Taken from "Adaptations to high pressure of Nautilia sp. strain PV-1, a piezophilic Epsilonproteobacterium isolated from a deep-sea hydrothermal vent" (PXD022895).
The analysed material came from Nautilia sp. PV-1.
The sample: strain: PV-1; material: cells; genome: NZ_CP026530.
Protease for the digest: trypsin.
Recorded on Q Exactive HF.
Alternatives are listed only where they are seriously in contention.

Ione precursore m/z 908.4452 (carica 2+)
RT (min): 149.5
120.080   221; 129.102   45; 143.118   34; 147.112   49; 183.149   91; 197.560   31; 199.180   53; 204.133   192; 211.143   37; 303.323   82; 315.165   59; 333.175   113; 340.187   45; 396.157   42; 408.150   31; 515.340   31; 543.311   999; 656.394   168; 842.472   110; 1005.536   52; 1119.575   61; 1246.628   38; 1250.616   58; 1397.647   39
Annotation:
120.08 imm F
129.10 y1-H2O
143.12 a2
147.11 y1
183.15 internal-LP-CO
204.13 y2
211.14 internal-LP
315.17 y3-H2O
333.18 y3
340.19 internal-PLE
396.16 internal-FTM[+15.9949]
543.31 y5
656.39 y6
842.47 y7
1005.54 y8
1119.58 y9
1250.62 y10
1397.65 y11
Interpretation: GIFTM[+15.9949]MNYWLPLEGK, probable
Mods: oxidation on M5 | Theoretical neutral mass: 1814.8736 Da | Share of listed intensity explained: 90% | Cleavages seen: 10 of 14 | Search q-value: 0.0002 | Observed mass: 1814.876 Da | Order not shown by the fragments: G1-T4, P11-L12